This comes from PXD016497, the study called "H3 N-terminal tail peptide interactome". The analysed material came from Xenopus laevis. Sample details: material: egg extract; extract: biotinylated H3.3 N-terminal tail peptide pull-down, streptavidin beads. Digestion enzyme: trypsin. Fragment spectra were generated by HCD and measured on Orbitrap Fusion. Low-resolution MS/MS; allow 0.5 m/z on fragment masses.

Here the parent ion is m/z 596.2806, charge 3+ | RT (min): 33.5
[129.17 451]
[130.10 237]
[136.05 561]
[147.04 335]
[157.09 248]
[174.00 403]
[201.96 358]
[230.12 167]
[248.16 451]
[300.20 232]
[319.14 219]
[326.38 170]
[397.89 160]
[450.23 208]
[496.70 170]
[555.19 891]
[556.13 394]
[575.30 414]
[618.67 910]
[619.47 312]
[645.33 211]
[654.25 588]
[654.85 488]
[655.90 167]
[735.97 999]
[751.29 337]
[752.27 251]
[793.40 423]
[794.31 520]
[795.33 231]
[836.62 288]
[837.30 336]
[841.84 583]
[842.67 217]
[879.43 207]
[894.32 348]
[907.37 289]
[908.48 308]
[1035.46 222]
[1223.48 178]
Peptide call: NSDYASATREEIMATK, probability 0.99
Calculated monoisotopic mass: 1785.8203 Da
Intensity explained: 49%
Bonds covered: 10 of 15
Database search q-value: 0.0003
Order taken from the database: A7-I12
Identified fragments:
* 147.04 = y1
* 248.16 = y2
* 319.14 = y3
* 450.23 = y4
* 575.30 = y10(2+)
* 618.67 = y11(2+)
* 654.25 = y12(2+)
* 735.97 = y13(2+)
* 793.40 = y14(2+)
* 837.30 = y15(2+)
* 201.96 = b2
* 129.17 = y1-H2O
* 230.12 = y2-H2O
* 645.33 = y12-H2O(2+)
* 174.00 = a2
* 136.05 = immonium Y